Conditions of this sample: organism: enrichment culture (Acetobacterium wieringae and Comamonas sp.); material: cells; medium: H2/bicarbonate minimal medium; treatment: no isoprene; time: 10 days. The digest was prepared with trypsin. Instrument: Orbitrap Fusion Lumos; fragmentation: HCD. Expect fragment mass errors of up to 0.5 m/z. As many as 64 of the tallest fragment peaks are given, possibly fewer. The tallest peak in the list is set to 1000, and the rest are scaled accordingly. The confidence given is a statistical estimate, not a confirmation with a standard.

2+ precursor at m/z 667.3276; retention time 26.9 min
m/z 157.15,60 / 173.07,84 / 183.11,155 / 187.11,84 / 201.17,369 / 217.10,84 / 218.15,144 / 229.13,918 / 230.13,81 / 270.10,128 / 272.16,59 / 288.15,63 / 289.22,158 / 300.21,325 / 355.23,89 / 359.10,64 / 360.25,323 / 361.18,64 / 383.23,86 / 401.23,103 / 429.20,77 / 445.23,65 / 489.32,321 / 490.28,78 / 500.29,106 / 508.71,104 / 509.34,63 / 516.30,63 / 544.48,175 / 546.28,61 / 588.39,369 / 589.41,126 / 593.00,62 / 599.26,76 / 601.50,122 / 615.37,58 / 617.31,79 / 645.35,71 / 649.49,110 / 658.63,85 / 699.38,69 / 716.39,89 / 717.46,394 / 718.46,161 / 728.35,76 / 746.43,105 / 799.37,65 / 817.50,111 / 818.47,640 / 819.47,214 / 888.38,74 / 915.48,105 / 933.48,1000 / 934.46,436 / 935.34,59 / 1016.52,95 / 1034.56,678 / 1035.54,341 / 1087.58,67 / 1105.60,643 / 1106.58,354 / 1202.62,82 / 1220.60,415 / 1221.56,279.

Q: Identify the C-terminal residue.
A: Residue: lysine (K).

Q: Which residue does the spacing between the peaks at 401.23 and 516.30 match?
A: The gap amounts to 115.07; the matching residue is aspartate (D) at residue mass 115.03.

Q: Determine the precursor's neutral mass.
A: Evaluating 2 × (m/z − 1.00728) gives 1332.641 Da.

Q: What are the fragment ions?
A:
- y2 +AK, 218.15
- y3 +A, 289.22
- y4 +A, 360.25
- y5 +E, 489.32
- y6 +V, 588.39
- y7 +E, 717.46
- y8 +T, 818.47
- y9 +D, 933.48
- y10 +T, 1034.56
- y11 +A, 1105.60
- y12 +D, 1220.60
- b2 +LD, 229.13
- b3 +A, 300.21
- b4 +T, 401.23
- b5 +D, 516.30
- b6 +T, 617.31
- b7 +E, 746.43
- y7-H2O, 699.38
- y9-H2O, 915.48
- y10-H2O, 1016.52
- y11-H2O, 1087.58
- y11-H2O++, 544.48
- y12-H2O, 1202.62
- b4-H2O, 383.23
- b6-H2O, 599.26
- b7-H2O, 728.35
- a2, 201.17
- precursor-H2O++, 658.63
- y4 iso1, 361.18
- y5 iso1, 490.28
- y6 iso1, 589.41
- y7 iso1, 718.46
- y8 iso1, 819.47
- y9 iso1, 934.46
- y10 iso1, 1035.54
- y11 iso1, 1106.58
- y12 iso1, 1221.56

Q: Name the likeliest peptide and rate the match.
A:
- LDATDTEVEAAAK | high

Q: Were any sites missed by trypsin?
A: Missed cleavages: none.

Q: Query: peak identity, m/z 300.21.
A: Ion b3 is the peak at m/z 300.21: the first 3 residues (LDA), charge 1+.

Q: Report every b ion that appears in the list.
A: b2, b3, b4, b5, b6 and b7.

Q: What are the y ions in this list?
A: y2, y3, y4, y5, y6, y7, y8, y9, y10, y11 and y12.